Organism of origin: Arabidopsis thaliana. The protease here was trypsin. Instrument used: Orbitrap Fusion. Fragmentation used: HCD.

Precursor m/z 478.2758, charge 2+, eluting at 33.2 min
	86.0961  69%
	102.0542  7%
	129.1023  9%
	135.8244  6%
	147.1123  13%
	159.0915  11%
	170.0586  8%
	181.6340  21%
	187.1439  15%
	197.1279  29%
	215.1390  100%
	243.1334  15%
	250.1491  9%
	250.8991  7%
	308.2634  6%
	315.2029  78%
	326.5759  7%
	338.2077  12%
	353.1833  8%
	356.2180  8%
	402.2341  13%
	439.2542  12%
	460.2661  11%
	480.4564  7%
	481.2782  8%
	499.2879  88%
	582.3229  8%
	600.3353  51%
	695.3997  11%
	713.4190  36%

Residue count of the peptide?
Residues: 9.

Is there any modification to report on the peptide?
No reportable modification.

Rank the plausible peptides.
EILTPSPAK [confident]

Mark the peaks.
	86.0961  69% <immonium L/I>
	102.0542  7% <a1>
	129.1023  9% <y1-H2O>
	135.8244  6% <?>
	147.1123  13% <y1>
	159.0915  11% <?>
	170.0586  8% <?>
	181.6340  21% <?>
	187.1439  15% <?>
	197.1279  29% <?>
	215.1390  100% <a2>
	243.1334  15% <b2>
	250.1491  9% <y5^2>
	250.8991  7% <?>
	308.2634  6% <?>
	315.2029  78% <y3>
	326.5759  7% <?>
	338.2077  12% <b3-H2O>
	353.1833  8% <int(PSPA)>
	356.2180  8% <b3>
	402.2341  13% <y4>
	439.2542  12% <b4-H2O>
	460.2661  11% <?>
	480.4564  7% <?>
	481.2782  8% <y5-H2O>
	499.2879  88% <y5>
	582.3229  8% <y6-H2O>
	600.3353  51% <y6>
	695.3997  11% <?>
	713.4190  36% <y7>

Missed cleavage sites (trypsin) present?
It has none.

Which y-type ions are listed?
y1, y3, y4, y5, y6 and y7.

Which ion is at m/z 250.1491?
m/z 250.1491 is identified as y5^2, representing the last 5 residues (PSPAK), charge 2+.